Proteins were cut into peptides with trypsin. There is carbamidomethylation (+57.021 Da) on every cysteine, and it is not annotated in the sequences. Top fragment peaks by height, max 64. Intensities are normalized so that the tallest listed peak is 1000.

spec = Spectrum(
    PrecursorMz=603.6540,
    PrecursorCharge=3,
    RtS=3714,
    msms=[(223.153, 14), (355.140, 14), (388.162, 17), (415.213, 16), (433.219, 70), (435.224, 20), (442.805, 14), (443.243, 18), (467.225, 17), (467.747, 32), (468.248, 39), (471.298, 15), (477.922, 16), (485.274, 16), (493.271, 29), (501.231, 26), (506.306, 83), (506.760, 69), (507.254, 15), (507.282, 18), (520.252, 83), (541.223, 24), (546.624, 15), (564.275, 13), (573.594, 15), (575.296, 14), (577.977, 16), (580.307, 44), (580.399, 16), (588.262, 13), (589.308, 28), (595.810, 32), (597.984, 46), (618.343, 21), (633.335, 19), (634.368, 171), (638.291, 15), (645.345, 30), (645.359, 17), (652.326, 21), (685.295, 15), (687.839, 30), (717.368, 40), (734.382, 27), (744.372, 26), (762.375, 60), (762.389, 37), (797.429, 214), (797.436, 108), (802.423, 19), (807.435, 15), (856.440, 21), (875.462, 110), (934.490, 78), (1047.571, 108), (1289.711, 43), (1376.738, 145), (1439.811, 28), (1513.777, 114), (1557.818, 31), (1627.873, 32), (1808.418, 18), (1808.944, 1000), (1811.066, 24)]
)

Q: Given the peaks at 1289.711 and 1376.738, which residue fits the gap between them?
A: The distance between the peaks is 87.027, which fits the residue mass of serine (S), 87.032.

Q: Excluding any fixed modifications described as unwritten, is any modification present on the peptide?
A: Yes, modified as follows: cyclisation to pyroglutamate on the N-terminus.

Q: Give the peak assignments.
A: 506.306 y4 | 634.368 y5 +Q | 797.429 y6 +Y | 934.490 y7 +H | 467.747 y7^2+ | 1047.571 y8 +L | 1289.711 y10 +LE | 645.359 y10^2+ | 1376.738 y11 +S | 1513.777 y12 +H | 433.219 b4 | 520.252 b5 +S | 633.335 b6 +L | 762.375 b7 +E | 875.462 b8 +L | 506.760 b9^2+ +H | 652.326 b11^2+ +YQ | 687.839 b12^2+ +A | 580.307 y9-NH3^2+ | 415.213 b4-H2O | 744.372 b7-H2O | 734.382 a7 | 597.984 parent-NH3^3+ | 1808.944 parent | 467.225 internal HSLE

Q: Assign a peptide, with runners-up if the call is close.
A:
  [Gln->pyro-Glu]-QALHSLELHYQAFLR [99%]

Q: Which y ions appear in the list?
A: y4, y5, y6, y7, y8, y10, y11 and y12.